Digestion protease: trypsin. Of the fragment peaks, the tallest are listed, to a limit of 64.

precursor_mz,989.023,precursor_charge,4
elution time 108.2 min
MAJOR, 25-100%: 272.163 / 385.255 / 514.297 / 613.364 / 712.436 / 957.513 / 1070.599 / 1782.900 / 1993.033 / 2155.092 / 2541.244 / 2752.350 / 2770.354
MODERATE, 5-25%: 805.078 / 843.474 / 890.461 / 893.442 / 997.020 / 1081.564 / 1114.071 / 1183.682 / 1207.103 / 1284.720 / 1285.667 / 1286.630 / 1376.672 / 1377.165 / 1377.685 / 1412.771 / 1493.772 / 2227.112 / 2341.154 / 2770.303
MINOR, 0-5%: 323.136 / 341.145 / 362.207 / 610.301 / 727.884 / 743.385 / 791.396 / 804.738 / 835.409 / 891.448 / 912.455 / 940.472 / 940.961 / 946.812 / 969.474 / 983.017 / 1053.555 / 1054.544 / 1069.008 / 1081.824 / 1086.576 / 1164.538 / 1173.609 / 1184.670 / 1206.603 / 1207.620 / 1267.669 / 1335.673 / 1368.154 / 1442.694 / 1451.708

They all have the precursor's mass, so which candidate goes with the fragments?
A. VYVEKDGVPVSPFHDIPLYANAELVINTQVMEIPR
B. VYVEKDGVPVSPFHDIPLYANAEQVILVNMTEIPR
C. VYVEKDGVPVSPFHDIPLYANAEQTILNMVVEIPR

Which one? C, VYVEKDGVPVSPFHDIPLYANAEQTILNMVVEIPR.

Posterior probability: 0.99
Peak annotations: 385.26 [y3]; 514.30 [y4]; 613.36 [y5]; 712.44 [y6]; 843.47 [y7]; 957.51 [y8]; 1070.60 [y9]; 1183.68 [y10]; 1284.72 [y11]; 1412.77 [y12]; 362.21 [b3]; 791.40 [b7]; 890.46 [b8]; 1086.58 [b10]; 1173.61 [b11]; 835.41 [b15^2+]; 1782.90 [b16]; 940.47 [b17^2+]; 1993.03 [b18]; 997.02 [b18^2+]; 2227.11 [b20]; 1114.07 [b20^2+]; 2341.15 [b21]; 1206.60 [b22^2+]; 804.74 [b22^3+]; 2541.24 [b23]; 2770.35 [b25]; 1053.56 [y9-NH3]; 2752.35 [b25-H2O]; 1376.67 [b25-H2O^2+]; 1377.17 [b25-NH3^2+]